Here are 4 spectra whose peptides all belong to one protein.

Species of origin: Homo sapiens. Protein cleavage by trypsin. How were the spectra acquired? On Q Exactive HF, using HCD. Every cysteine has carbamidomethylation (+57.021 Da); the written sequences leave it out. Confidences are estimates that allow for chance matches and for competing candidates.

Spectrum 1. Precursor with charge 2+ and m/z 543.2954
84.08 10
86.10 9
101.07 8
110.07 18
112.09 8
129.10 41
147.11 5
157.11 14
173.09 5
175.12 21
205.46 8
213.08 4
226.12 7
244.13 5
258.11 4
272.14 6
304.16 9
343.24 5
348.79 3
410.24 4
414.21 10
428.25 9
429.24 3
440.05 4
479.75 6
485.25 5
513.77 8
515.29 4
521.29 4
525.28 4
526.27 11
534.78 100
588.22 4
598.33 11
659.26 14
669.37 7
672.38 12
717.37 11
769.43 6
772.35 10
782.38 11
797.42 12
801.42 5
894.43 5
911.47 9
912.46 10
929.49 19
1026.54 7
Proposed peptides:
1. RQEAIAQNR - high
Fragment assignments: 175.12 = y(1) | 672.38 = y(6) | 801.42 = y(7) | 929.49 = y(8) | 414.21 = b(3) | 485.25 = b(4) | 598.33 = b(5) | 669.37 = b(6) | 797.42 = b(7) | 911.47 = b(8) | 157.11 = y(1)-18 | 272.14 = y(2)-17 | 912.46 = y(8)-17 | 894.43 = b(8)-17 | 534.78 = precursor-17^2 | 86.10 = Imm-L/I | 101.07 = Imm-Q | 112.09 = Imm-R-17

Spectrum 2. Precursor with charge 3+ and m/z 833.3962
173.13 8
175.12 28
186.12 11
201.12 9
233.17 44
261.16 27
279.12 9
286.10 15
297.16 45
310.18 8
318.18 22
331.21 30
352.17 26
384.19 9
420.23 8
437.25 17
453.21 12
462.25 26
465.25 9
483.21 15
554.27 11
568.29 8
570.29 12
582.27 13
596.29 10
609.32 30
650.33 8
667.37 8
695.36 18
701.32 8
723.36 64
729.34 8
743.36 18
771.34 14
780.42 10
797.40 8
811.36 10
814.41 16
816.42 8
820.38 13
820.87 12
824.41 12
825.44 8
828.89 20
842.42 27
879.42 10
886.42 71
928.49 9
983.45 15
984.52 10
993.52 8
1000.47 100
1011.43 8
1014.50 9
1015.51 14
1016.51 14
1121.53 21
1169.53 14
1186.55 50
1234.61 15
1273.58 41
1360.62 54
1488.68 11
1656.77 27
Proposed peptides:
1. FLGFFMVPAQSSWNYNFMGVR - high
Fragment assignments: 175.12 = y(1) | 331.21 = y(3) | 462.25 = y(4) | 609.32 = y(5) | 723.36 = y(6) | 886.42 = y(7) | 1000.47 = y(8) | 1186.55 = y(9) | 1273.58 = y(10) | 1360.62 = y(11) | 1488.68 = y(12) | 1656.77 = y(14) | 828.89 = y(14)^2 | 261.16 = b(2) | 318.18 = b(3) | 465.25 = b(4) | 743.36 = b(6) | 842.42 = b(7) | 983.45 = y(8)-17 | 1169.53 = y(9)-17 | 771.34 = y(13)-18^2 | 820.38 = y(14)-17^2 | 824.41 = b(7)-18 | 233.17 = a(2) | 437.25 = a(4) | 279.12 = int FM | 297.16 = int PAQ | 352.17 = int GFF | 384.19 = int PAQS | 483.21 = int GFFM

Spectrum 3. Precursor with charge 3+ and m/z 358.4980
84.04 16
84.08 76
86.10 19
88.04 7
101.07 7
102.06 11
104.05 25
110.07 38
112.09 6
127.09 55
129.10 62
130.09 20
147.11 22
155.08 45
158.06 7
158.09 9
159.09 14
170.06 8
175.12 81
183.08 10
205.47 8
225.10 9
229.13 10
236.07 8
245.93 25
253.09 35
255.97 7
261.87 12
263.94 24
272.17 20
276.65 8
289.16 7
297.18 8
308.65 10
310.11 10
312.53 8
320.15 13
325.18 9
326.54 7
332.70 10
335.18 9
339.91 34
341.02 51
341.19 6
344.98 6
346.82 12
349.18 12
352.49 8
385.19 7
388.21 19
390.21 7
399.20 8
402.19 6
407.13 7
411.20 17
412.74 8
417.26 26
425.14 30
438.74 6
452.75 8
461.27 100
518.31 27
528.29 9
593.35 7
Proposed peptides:
1. DHGDMTNRK - high
Fragment assignments: 147.11 = y(1) | 417.26 = y(3) | 518.31 = y(4) | 325.18 = y(5)^2 | 411.20 = y(7)^2 | 320.15 = y(8)^3 | 253.09 = b(2) | 310.11 = b(3) | 425.14 = b(4) | 129.10 = y(1)-18 | 130.09 = y(1)-17 | 402.19 = y(7)-18^2 | 407.13 = b(4)-18 | 88.04 = a(1) | 225.10 = a(2) | 352.49 = precursor-18^3 | 84.08 = Imm-K-17 | 104.05 = Imm-M | 110.07 = Imm-H | 112.09 = Imm-R-17

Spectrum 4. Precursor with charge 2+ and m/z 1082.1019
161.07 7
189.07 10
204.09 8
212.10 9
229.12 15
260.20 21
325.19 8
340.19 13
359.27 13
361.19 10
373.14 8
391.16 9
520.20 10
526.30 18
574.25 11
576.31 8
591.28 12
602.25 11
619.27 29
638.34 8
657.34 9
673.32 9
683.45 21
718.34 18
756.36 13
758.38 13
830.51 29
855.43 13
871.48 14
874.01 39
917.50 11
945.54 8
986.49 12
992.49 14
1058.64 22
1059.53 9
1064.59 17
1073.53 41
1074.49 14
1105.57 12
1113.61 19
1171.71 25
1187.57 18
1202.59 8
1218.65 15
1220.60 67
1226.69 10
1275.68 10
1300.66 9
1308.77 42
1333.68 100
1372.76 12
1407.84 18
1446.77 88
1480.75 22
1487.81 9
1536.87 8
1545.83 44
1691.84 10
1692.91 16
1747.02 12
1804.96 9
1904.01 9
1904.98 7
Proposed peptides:
1. GMLDPLEVHLLDFPNIVIK - high
Fragment assignments: 260.20 = y(2) | 359.27 = y(3) | 683.45 = y(6) | 830.51 = y(7) | 945.54 = y(8) | 1058.64 = y(9) | 1171.71 = y(10) | 1308.77 = y(11) | 1407.84 = y(12) | 1536.87 = y(13) | 1747.02 = y(15) | 874.01 = y(15)^2 | 189.07 = b(2) | 756.36 = b(7) | 855.43 = b(8) | 992.49 = b(9) | 1105.57 = b(10) | 1218.65 = b(11) | 1333.68 = b(12) | 1480.75 = b(13) | 1691.84 = b(15) | 1904.01 = b(17) | 161.07 = a(2) | 212.10 = int PN | 229.12 = int LD | 325.19 = int PNI | 340.19 = int PLE | 576.31 = int PLEVH

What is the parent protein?
Pre-mRNA-processing-splicing factor 8 (PRPF8, Q6P2Q9).